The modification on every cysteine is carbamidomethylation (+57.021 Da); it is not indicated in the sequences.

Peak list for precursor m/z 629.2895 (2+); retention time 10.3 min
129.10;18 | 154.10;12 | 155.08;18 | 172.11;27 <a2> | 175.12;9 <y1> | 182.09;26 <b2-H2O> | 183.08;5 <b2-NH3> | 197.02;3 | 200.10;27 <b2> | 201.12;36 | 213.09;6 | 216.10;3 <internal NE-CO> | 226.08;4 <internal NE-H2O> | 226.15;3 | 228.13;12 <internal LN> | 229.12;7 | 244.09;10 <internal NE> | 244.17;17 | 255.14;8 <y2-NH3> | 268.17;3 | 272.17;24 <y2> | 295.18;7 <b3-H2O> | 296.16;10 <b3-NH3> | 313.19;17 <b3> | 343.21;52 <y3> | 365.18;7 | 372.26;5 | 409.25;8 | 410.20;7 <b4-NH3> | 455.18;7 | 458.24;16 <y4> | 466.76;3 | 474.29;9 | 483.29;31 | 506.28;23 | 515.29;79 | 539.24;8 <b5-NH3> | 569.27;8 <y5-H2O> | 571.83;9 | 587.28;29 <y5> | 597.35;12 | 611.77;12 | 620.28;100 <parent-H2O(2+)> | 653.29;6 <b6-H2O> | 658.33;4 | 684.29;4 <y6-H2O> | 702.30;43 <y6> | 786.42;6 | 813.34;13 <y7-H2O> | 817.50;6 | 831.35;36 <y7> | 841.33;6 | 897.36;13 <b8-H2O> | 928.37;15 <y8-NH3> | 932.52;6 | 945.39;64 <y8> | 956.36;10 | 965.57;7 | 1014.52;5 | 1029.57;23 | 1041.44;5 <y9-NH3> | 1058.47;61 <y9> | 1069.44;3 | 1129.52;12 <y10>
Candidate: QALNEDEDAPR
Estimated confidence: 99%
PTMs: none | Monoisotopic mass: 1256.5633 Da | Intensity explained: 63% | Bonds covered: 10 of 10 | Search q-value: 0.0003 | Order not fixed by the main ion series: none

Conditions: Proteolysis: trypsin. Frag. method: HCD.